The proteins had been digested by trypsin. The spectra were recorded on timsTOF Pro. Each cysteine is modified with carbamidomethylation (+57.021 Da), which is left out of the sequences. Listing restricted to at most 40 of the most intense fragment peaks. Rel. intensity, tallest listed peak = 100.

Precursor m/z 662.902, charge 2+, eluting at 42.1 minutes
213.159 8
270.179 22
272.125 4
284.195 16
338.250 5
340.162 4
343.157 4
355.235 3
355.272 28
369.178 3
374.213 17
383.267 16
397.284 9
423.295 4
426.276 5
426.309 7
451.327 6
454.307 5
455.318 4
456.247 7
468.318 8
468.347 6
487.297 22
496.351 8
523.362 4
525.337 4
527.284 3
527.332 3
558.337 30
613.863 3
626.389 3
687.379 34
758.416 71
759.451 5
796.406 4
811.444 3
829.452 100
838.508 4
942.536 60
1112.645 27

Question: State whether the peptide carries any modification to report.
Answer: No, nothing to report.

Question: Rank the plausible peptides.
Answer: VLGLLAAEALAQR, 0.99

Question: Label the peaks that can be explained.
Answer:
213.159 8 b2+
270.179 22 b3+
272.125 4 internal AAE
284.195 16 internal LGL
338.250 5 ?
340.162 4 ?
343.157 4 ?
355.235 3 internal GLLA
355.272 28 a4+
369.178 3 ?
374.213 17 y3+
383.267 16 b4+
397.284 9 internal LGLL
423.295 4 ?
426.276 5 ?
426.309 7 ?
451.327 6 ?
454.307 5 ?
455.318 4 ?
456.247 7 ?
468.318 8 ?
468.347 6 ?
487.297 22 y4+
496.351 8 b5+
523.362 4 ?
525.337 4 ?
527.284 3 ?
527.332 3 ?
558.337 30 y5+
613.863 3 ?
626.389 3 ?
687.379 34 y6+
758.416 71 y7+
759.451 5 ?
796.406 4 ?
811.444 3 y8-H2O+
829.452 100 y8+
838.508 4 b9+
942.536 60 y9+
1112.645 27 y11+

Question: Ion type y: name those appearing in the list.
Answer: y3, y4, y5, y6, y7, y8, y9 and y11.

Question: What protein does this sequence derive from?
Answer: Ribonuclease 3 (rnc, B8H627), residues 54 to 66.

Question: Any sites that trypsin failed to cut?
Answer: Count: 0.

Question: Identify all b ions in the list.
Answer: b2, b3, b4, b5 and b9.